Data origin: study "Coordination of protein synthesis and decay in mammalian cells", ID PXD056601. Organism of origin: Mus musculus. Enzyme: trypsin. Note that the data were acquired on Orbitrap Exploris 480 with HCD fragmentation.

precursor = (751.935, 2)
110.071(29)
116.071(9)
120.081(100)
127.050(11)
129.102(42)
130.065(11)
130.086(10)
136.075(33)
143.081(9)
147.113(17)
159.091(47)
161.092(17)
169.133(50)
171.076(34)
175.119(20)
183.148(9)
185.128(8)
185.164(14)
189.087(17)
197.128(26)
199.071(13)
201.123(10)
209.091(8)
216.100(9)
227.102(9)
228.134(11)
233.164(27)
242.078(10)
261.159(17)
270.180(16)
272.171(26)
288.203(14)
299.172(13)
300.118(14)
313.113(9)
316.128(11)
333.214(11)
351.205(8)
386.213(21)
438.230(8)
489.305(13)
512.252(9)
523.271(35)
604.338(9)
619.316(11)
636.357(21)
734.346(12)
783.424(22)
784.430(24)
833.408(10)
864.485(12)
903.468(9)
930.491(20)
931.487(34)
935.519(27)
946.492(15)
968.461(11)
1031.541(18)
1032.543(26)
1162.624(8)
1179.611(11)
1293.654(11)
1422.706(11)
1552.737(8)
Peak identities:
120.081	F immonium
129.102	a2
935.519	y9
147.113	y1
270.180	b3
299.172	internal-IAN
489.305	y5
864.485	y8
333.214	y3
130.086	y1-NH3
604.338	y6
438.230	b5-NH3
Matches:
* GVIANIALFDGVVSK | secure, 99%
Monoisotopic mass: 1501.8504 Da
Explained intensity: 24%
Cleavages seen: 7 of 14